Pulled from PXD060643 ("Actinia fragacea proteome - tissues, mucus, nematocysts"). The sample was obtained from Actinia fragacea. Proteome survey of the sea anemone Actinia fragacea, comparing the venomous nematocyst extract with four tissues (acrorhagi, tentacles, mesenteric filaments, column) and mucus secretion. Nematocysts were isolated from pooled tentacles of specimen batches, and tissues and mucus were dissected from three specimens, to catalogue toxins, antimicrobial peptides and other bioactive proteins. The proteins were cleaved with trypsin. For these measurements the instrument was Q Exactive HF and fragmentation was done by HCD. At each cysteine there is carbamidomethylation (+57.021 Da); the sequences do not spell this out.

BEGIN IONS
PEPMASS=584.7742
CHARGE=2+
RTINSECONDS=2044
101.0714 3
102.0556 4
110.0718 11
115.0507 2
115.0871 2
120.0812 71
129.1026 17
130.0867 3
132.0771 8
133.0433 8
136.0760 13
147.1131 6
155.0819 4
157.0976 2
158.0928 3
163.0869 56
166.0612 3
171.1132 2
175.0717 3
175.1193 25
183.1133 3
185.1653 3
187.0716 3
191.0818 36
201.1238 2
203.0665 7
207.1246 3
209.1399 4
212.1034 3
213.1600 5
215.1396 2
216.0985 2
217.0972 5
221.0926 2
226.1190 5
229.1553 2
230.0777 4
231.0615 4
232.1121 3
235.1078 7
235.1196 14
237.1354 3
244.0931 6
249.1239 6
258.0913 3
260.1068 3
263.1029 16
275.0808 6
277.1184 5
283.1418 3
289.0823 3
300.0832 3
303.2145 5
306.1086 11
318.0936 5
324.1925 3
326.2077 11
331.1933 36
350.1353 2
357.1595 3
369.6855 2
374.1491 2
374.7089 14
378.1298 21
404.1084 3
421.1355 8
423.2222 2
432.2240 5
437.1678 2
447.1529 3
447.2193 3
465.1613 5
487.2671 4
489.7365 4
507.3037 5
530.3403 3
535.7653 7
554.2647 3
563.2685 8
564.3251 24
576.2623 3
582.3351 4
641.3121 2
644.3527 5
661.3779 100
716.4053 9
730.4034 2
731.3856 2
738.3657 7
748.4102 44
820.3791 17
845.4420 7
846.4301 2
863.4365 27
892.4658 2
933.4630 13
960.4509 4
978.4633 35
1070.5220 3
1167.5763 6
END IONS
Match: [+43.0058]-FDDSPGGFKR
ID confidence: 85%
Modified residues: carbamylation on the N-terminus; Formula: C51H73N15O17; Theoretical neutral mass: 1167.5309 Da; Mass error: +2.5 ppm; Intensity explained: 61%; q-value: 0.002; Precursor neutral mass: 1167.534 Da
Fragment annotation:
y1+: 175.12
y2+: 303.21
y4+: 507.30
y5+: 564.33
y6+: 661.38
y6++: 331.19
y7+: 748.41
y7++: 374.71
y8+: 863.44
y8++: 432.22
y9+: 978.46
y9++: 489.74
b1+: 191.08
b2+: 306.11
b3+: 421.14
y1-NH3+: 158.09
y6-NH3+: 644.35
y7-H2O+: 730.40
y7-NH3+: 731.39
y9-H2O+: 960.45
a1+: 163.09
parent-NH3++: 576.26
int. GG: 115.05
int. PG: 155.08
int. DS-CO: 175.07
int. DS: 203.07
int. PGG: 212.10
int. DD: 231.06
int. DDS-H2O: 300.08
int. DDS: 318.09
int. PGGFK: 487.27
immonium F: 120.08